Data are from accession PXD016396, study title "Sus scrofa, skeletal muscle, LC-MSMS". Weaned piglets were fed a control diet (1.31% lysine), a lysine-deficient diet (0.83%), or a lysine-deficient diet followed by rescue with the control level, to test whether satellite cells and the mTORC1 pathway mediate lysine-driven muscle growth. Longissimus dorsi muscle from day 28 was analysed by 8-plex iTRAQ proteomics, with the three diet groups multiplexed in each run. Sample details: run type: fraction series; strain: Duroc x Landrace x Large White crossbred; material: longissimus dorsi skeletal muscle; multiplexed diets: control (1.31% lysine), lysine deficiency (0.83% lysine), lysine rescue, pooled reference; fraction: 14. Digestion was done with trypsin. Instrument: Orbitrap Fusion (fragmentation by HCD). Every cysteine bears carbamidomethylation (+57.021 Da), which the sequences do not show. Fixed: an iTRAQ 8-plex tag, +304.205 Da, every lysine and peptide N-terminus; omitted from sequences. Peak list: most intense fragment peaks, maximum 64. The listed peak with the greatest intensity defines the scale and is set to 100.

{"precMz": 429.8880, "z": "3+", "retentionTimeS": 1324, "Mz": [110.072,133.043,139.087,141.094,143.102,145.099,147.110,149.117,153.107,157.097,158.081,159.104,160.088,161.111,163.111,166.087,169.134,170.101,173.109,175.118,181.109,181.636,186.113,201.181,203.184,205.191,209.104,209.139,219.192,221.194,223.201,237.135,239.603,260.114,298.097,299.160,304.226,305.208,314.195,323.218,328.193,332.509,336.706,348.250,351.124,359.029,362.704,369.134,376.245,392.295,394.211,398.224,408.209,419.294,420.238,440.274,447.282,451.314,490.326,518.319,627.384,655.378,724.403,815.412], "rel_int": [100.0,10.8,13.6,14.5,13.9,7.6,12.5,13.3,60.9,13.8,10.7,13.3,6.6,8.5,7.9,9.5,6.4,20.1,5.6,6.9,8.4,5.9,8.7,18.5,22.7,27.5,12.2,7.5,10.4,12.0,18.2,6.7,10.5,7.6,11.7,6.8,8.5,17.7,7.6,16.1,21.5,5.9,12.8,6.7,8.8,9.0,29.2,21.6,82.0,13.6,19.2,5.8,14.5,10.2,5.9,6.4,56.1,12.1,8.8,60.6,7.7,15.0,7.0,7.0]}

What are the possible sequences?
* AAAHCAHVF: 95%

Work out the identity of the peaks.
m/z 110.072: immonium H
m/z 133.043: immonium C(cam)
m/z 166.087: y1+
m/z 305.208: whole tag
m/z 328.193: b4++
m/z 348.250: a1+
m/z 369.134: AHC internal
m/z 376.245: b1+
m/z 408.209: b5++
m/z 419.294: a2+
m/z 447.282: b2+
m/z 490.326: a3+
m/z 518.319: b3+
m/z 627.384: a4+
m/z 655.378: b4+
m/z 815.412: b5+